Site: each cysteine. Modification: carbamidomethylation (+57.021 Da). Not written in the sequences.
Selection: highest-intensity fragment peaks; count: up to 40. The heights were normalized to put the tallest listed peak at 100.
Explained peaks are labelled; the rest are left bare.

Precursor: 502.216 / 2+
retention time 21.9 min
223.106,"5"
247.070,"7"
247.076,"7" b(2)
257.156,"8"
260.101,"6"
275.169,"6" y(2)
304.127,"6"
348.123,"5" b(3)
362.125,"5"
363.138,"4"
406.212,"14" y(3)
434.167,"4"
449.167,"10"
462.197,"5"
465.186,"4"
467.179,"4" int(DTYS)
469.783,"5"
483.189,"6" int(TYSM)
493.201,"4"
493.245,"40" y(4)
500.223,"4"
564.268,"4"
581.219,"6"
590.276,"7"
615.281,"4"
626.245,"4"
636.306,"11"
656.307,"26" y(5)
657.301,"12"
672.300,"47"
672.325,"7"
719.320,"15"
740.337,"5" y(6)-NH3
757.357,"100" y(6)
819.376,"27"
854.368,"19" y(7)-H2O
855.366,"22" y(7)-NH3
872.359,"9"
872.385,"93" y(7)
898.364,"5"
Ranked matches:
1. MDTYSMQK [99%]
Modified residues: none; Formula: C41H66N10O15S2; Bond coverage: 6 of 7; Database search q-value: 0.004; Protein: Glutamate dehydrogenase (NEF87_004432, A0ABY6HZ48); Position in protein: 158-165; Measured neutral mass: 1002.417 Da

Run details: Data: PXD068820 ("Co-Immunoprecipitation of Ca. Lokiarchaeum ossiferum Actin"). Species of origin: Candidatus Lokiarchaeum ossiferum. The sample: material: formaldehyde-crosslinked cell lysate; treatment: IgG beads (control); extract: immunoprecipitation, on-bead digest. The digesting enzyme was trypsin. Spectra from timsTOF HT.